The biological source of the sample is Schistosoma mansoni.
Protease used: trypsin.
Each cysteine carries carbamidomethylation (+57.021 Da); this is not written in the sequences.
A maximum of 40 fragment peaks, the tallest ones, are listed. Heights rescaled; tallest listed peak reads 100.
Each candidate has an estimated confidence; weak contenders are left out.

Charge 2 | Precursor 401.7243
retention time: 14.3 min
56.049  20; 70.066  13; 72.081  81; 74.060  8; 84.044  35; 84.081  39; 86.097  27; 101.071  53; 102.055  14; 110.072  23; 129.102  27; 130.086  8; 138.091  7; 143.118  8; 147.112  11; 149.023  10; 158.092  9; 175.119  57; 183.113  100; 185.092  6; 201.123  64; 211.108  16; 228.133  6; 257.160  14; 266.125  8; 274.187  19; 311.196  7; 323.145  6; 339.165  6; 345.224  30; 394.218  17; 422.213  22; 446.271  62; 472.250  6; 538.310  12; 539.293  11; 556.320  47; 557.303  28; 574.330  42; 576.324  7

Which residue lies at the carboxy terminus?
It is arginine (R).

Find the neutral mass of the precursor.
Neutral mass: 801.434 Da; formula: (m/z − 1.00728) × 2.

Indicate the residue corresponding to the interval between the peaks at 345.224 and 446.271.
Between the peaks lies a gap of 101.047, matching threonine (T), for which the residue mass is 101.048.

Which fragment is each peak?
{"175.119": "y1 +R", "274.187": "y2 +V", "345.224": "y3 +A", "446.271": "y4 +T", "574.330": "y5 +Q", "158.092": "y1-NH3", "257.160": "y2-NH3", "556.320": "y5-H2O", "557.303": "y5-NH3", "211.108": "b2-H2O", "339.165": "b3-H2O", "102.055": "a1", "201.123": "a2", "228.133": "internal VQ", "72.081": "Imm-V", "74.060": "Imm-T", "84.044": "Imm-E-H2O", "101.071": "Imm-Q"}

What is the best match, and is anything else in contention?
EVQTAVR
Match confidence: 0.99

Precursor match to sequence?
Expected m/z 401.7245; deviation -0.5 ppm.

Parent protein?
Histone H2B (C1M1H8), residues 90 to 96 (other genes whose proteins hold it: 1).

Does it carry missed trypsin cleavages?
No, none.

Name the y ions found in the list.
y1, y2, y3, y4 and y5.